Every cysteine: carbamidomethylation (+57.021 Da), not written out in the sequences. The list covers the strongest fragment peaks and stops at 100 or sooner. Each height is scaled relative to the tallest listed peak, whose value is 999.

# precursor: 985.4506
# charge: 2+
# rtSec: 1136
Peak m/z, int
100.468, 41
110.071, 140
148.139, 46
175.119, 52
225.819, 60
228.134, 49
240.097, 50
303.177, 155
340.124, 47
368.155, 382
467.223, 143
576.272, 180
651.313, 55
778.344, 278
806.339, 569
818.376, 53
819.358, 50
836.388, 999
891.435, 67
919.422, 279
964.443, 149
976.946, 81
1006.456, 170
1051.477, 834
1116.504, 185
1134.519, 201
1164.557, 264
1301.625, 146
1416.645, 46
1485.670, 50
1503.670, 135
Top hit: (pyro)-QQQVSDHISQPYGSEQR
Confidence in the match: 0.99
Elemental formula: C82H124N26O31 | Theoretical neutral mass: 1968.8926 Da | Error: -3.0 ppm | Matched intensity: 98% | Protein match: Interleukin-6 receptor subunit beta (Il6st, Q00560) | Neutral mass: 1968.887 Da | Residues the ladder does not order: Q1-Q2, P11-Y12, G13-E15
Ions assigned:
  836.388 y(7)
  1051.477 y(9)
  806.339 b(7)
  368.155 b(3)
  919.422 b(8)
  778.344 a(7)
  1164.557 y(10)
  1134.519 b(10)
  1116.504 b(10)-H2O
  576.272 y(5)
  1006.456 b(9)
  303.177 y(2)
  964.443 y(8)
  1301.625 y(11)
  467.223 b(4)
  110.071 immonium H
  1503.670 y(13)
  976.946 precursor-NH3 2+
  891.435 a(8)
  651.313 y(11) 2+
  818.376 y(7)-H2O
  175.119 y(1)
  240.097 b(2)
  1485.670 y(13)-H2O
  819.358 y(7)-NH3
  228.134 int(QV)
  340.124 int(SDH)
  1416.645 y(12)

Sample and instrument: Sample organism: Mus musculus. Biotinylated probe pulldowns from NIH3T3 cell lysates; on-bead reduction, alkylation and trypsin digestion; C18 stage-tip desalting; TMT6/TMT10 labelling or label-free; Orbitrap Eclipse with real-time search and Q Exactive HF. Recorded for this sample: strain: NIH3T3; material: cell lysate; extract: biotinylated 20(S)-hydroxycholesterol probe pulldown. The protein sample was treated with trypsin for digestion. Frag. method: HCD.